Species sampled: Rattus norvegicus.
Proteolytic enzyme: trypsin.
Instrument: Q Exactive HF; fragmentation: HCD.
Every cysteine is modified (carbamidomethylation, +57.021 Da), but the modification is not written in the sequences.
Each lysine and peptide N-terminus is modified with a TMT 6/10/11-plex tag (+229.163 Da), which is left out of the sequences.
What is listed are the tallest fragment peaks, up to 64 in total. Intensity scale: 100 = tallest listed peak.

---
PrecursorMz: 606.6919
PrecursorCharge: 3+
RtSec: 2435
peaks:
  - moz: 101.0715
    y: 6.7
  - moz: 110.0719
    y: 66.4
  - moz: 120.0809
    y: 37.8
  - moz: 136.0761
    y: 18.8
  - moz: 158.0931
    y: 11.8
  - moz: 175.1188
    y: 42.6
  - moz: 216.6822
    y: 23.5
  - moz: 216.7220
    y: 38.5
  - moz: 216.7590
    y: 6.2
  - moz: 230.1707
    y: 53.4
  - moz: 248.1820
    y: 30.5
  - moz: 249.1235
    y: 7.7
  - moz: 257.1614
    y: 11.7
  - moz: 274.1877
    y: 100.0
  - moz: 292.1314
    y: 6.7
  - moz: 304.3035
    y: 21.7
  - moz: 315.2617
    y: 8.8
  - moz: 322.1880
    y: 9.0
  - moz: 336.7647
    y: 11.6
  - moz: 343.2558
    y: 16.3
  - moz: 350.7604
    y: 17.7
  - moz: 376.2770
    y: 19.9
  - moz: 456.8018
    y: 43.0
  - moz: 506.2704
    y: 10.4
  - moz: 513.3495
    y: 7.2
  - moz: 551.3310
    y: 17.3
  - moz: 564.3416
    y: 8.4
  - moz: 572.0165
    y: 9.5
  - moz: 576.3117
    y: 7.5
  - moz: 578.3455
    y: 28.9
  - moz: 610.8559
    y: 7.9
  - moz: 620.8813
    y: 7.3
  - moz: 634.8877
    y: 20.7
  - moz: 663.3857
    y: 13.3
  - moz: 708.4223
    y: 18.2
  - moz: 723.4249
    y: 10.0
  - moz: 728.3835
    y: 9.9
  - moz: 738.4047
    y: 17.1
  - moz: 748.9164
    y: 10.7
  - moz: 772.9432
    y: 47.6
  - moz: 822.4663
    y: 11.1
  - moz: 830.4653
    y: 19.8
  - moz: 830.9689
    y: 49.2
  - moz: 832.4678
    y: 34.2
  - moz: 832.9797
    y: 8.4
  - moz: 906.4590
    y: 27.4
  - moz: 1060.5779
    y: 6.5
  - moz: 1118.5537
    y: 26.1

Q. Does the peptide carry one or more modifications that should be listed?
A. The answer is no.

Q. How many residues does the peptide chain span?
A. 11 residues.

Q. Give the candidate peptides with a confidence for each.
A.
#1 IKPDNELFEVR [confident]

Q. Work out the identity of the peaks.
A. 274.1877 -> y(2)+; 230.1707 -> cleaved tag; 772.9432 -> b(9)++; 456.8018 -> b(4)++; 175.1188 -> y(1)+; 120.0809 -> imm. F; 578.3455 -> b(6)++; 1118.5537 -> y(9)+; 634.8877 -> b(7)++; 708.4223 -> b(8)++; 350.7604 -> b(2)++; 738.4047 -> y(10)++; 343.2558 -> b(1)+; 663.3857 -> y(5)+; 158.0931 -> y(1)-NH3+; 257.1614 -> y(2)-NH3+; 315.2617 -> a(1)+

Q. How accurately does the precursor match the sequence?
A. The mass error is +4.7 ppm, as the calculated m/z is 606.6890.

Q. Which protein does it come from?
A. Golgin subfamily A member 1 (Golga1, A6JEW1), residues 648 to 658.

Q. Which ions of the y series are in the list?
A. y1, y2, y5, y9 and y10.